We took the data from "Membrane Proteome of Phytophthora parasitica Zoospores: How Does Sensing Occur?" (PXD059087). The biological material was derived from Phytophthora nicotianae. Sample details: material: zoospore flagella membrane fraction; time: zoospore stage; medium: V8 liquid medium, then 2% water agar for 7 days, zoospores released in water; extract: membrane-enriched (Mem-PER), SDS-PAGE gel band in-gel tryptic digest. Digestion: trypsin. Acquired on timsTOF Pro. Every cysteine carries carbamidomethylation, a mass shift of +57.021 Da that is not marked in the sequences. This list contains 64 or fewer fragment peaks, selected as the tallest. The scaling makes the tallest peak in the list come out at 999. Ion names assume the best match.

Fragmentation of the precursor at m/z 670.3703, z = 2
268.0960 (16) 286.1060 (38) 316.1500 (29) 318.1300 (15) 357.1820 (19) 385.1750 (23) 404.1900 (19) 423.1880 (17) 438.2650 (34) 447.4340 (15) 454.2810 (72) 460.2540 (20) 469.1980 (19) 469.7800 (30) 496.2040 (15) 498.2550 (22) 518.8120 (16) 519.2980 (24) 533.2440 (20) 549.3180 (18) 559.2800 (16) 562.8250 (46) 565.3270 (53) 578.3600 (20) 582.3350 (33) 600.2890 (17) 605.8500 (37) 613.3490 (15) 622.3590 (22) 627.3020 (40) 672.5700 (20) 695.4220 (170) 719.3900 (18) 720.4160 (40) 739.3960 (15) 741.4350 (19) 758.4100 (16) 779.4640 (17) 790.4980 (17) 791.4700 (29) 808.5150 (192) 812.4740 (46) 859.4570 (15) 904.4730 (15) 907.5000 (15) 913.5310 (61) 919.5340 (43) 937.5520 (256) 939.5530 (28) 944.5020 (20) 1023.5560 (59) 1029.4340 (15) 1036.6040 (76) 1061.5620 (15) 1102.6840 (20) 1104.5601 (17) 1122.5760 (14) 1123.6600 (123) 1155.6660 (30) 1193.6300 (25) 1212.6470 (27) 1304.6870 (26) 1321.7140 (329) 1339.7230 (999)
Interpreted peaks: {"y4": 454.28, "y5 +Q": 582.34, "y6 +L": 695.42, "y7 +L": 808.52, "y8 +E": 937.55, "y9 +V": 1036.60, "y9++": 518.81, "y10 +S": 1123.66, "y11++ +S": 605.85, "b7": 758.41, "b10 +QHV": 1122.58, "b11 +A": 1193.63, "y7-NH3": 791.47, "y8-H2O": 919.53, "b3-H2O": 286.11, "b4-H2O": 385.18, "b6-H2O": 627.30, "b10-H2O": 1104.56, "precursor": 1339.72, "internal SVE": 316.15}
Putative IDs:
1) ESSVELLQHVAK	0.99
PTMs: none | Molecular formula: C58H98N16O20 | Error: +8.7 ppm | Share of listed intensity explained: 62% | Cleavages seen: 10 of 11